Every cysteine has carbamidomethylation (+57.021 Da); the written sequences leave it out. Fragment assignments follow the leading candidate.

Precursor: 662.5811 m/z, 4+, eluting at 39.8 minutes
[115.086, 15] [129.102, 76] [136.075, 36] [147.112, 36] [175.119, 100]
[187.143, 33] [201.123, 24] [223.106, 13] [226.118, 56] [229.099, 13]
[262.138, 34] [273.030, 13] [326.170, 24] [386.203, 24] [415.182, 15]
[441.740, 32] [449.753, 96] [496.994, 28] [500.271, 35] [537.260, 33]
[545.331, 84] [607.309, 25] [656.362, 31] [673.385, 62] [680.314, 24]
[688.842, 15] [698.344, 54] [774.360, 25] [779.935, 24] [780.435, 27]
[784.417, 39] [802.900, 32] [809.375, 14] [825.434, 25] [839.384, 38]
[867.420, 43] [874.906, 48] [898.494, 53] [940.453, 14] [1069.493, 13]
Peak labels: [(129.102, "y1-H2O"), (136.075, "imm. Y"), (147.112, "y1"), (226.118, "PQ internal"), (262.138, "y2"), (326.170, "PLD internal"), (449.753, "y8^2"), (500.271, "b4"), (545.331, "y5"), (656.362, "y6-NH3"), (673.385, "y6"), (784.417, "y7-NH3"), (825.434, "b7"), (839.384, "b14^2"), (874.906, "b15^2"), (898.494, "y8"), (940.453, "b8"), (1069.493, "b9")]
Suggested sequence: IKEEPLDDEYDKAMAPQQGLLDK with an M+1 precursor
Certainty: 90%
Modifications: none
Elemental formula: C115H184N28O41S
Calculated monoisotopic mass: 2645.2894 Da
Matched intensity: 56%
Backbone bonds with an ion: 10 of 22
Taxon: Homo sapiens
Precursor neutral mass: 2646.295 Da (M+1 peak)

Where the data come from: Organism(s): Homo sapiens. The digesting enzyme was trypsin. These are HCD spectra.